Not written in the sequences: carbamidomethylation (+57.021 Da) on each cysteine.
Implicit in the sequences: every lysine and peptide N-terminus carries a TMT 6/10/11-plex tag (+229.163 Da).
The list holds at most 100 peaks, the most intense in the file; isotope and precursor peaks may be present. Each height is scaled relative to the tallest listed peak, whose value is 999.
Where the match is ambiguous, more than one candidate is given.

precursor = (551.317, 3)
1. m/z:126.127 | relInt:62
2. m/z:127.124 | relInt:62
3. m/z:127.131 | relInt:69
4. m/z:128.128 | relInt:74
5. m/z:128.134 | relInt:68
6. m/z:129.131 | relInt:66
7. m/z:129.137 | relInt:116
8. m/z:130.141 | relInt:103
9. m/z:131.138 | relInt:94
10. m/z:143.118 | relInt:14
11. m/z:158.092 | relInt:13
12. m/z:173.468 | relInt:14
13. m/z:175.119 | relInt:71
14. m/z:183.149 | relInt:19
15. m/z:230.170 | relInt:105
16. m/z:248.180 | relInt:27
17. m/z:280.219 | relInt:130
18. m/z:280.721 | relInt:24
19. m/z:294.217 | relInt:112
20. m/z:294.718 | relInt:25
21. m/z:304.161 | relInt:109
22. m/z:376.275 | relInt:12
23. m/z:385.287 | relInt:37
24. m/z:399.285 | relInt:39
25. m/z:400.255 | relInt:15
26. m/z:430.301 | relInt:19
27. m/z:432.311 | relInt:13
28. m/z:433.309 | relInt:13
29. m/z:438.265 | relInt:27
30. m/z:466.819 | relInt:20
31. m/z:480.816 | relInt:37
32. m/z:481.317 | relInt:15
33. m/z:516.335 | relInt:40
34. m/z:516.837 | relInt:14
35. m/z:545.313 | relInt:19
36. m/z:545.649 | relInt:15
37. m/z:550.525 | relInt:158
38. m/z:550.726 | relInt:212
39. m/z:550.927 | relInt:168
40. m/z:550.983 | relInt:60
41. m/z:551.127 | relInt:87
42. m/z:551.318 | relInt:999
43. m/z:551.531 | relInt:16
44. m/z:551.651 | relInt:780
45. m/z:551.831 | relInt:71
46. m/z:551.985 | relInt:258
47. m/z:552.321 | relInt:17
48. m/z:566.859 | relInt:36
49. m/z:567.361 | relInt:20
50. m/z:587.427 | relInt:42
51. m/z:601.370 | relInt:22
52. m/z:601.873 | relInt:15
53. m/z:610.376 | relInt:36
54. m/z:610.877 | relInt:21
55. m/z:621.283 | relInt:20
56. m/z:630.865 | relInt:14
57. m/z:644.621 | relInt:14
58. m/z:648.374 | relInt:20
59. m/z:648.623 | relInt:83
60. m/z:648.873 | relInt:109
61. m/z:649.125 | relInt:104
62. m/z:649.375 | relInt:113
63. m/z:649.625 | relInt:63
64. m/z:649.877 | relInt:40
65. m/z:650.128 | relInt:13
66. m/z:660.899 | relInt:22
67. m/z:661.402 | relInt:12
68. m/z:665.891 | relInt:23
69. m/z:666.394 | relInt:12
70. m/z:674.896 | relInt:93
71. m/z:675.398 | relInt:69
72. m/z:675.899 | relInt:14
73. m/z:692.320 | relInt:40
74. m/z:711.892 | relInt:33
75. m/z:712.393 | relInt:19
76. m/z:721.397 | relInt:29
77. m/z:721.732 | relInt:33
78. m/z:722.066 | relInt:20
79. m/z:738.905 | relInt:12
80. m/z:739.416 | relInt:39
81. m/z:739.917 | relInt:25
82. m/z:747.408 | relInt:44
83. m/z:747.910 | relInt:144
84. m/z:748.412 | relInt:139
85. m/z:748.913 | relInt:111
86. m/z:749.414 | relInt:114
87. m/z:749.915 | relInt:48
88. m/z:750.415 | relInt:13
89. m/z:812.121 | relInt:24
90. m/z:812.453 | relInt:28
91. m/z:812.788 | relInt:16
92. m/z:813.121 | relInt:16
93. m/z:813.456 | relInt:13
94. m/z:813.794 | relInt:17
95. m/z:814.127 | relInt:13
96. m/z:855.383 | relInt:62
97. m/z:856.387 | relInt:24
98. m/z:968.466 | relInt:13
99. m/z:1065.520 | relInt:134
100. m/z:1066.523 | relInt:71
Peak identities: [(175.119, "y1"), (304.161, "y2"), (621.283, "y5"), (692.320, "y6"), (855.383, "y7"), (968.466, "y8"), (1065.520, "y9"), (587.427, "b1"), (294.217, "b1^2+"), (399.285, "b3^2+"), (480.816, "b4^2+"), (516.335, "b5^2+"), (566.859, "b6^2+"), (610.376, "b7^2+"), (674.896, "b8^2+"), (739.416, "b9^2+"), (158.092, "y1-NH3"), (601.370, "b7-H2O^2+"), (665.891, "b8-H2O^2+"), (545.313, "precursor-H2O^3+"), (551.318, "precursor^3+"), (230.170, "tag ion"), (126.127, "tag reporter"), (127.124, "tag reporter"), (127.131, "tag reporter"), (128.128, "tag reporter"), (128.134, "tag reporter"), (129.131, "tag reporter"), (129.137, "tag reporter"), (130.141, "tag reporter"), (131.138, "tag reporter"), (294.718, "b1^2+ M+1"), (481.317, "b4^2+ M+1"), (516.837, "b5^2+ M+1"), (545.649, "precursor-H2O^3+ M+1"), (551.651, "precursor^3+ M+1"), (551.985, "precursor^3+ M+2"), (552.321, "precursor^3+ M+3"), (567.361, "b6^2+ M+1"), (601.873, "b7-H2O^2+ M+1"), (610.877, "b7^2+ M+1"), (666.394, "b8-H2O^2+ M+1"), (675.398, "b8^2+ M+1"), (675.899, "b8^2+ M+2"), (739.917, "b9^2+ M+1"), (856.387, "y7 M+1"), (1066.523, "y9 M+1")]
Candidate: KPIYATSEER
Estimated probability: 99%
Modified residues: only the fixed ones; Molecular formula: C68[13C]8H124N16[15N]2O22; Share of listed intensity explained: 61%; Cleavages seen: 9 of 9; Source protein: Putative sequence-specific DNA binding protein (CTHT_0022340, G0S429); Position in protein: 71-80; Neutral mass: 1650.929 Da; Residues whose order the peaks leave open: none

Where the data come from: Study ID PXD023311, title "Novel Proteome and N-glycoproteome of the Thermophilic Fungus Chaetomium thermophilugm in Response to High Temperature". Source organism: Thermochaetoides thermophila. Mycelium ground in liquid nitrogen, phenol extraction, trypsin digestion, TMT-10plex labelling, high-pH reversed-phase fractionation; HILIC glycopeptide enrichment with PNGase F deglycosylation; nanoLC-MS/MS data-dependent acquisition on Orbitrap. Conditions of this sample: strain: CGMCC 3.17990; material: mycelium; medium: CCM medium; time: 3 days growth; temperature: 30, 50 and 55 °C mixed in one TMT set; fraction: 6. Proteolysis: trypsin. These are HCD spectra acquired on Q Exactive Plus.